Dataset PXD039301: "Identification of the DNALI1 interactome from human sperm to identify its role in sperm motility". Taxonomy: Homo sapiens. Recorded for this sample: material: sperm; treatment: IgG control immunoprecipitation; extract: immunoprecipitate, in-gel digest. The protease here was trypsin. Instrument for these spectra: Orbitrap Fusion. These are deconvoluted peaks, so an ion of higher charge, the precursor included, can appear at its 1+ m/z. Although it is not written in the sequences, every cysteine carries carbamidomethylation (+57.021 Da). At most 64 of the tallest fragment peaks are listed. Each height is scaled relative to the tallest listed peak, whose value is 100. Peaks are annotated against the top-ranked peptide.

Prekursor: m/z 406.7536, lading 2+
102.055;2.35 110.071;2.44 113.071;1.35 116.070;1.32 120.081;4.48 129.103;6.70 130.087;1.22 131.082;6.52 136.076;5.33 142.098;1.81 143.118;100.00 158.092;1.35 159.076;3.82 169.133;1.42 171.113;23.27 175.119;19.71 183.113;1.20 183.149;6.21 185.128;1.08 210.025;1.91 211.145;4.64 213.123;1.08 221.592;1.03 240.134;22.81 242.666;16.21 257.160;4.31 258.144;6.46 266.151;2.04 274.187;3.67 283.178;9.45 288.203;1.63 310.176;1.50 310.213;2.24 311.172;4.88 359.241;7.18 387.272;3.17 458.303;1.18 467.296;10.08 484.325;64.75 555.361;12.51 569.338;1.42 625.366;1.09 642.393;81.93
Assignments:
- 175.119: y1
- 288.203: y2
- 484.325: y4
- 242.666: y4 2+
- 555.361: y5
- 642.393: y6
- 171.113: b2
- 258.144: b3
- 158.092: y1-NH3
- 467.296: y4-NH3
- 625.366: y6-NH3
- 240.134: b3-H2O
- 311.172: b4-H2O
- 143.118: a2
- 131.082: internal-SA-CO
- 159.076: internal-SA
- 183.149: internal-PL-CO
- 211.145: internal-PL
- 310.213: internal-VPL
Candidate sequences:
* GLSAVPLR [moderate, 75%]
* GLSAPVLR [very low, 25%]